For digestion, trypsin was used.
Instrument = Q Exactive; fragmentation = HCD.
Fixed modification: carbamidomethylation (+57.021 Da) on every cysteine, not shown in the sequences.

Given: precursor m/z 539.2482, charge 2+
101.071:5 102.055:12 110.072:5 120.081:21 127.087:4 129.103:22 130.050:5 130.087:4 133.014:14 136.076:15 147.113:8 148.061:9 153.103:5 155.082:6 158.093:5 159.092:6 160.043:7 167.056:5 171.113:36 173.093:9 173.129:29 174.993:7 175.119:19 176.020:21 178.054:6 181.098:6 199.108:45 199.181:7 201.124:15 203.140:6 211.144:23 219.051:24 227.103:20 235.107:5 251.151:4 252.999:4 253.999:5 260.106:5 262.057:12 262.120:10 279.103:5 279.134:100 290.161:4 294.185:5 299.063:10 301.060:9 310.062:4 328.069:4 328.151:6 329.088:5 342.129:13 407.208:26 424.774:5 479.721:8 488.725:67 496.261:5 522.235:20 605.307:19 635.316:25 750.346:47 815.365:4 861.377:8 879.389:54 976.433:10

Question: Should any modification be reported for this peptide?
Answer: None.

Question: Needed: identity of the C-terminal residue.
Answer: Arginine, symbol R.

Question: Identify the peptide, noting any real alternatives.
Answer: TPEDIDTMR (0.99)

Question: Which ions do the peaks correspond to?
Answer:
mz,ion
175.12,y1 +R
407.21,y3 +TM
522.24,y4 +D
635.32,y5 +I
750.35,y6 +D
879.39,y7 +E
488.73,y8++ +P
199.11,b2 +TP
328.15,b3 +E
158.09,y1-NH3
861.38,y7-H2O
479.72,y8-H2O++
181.10,b2-H2O
171.11,a2
227.10,int(PE)
342.13,int(PED)
102.06,imm. E

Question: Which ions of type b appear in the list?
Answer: b2 and b3.

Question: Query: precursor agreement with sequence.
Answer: Calculated m/z 539.2477 implies an error of +0.9 ppm.

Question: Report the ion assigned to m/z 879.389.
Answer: The peak at m/z 879.389 comes from y7, that is, the last 7 residues (EDIDTMR), charge 1+.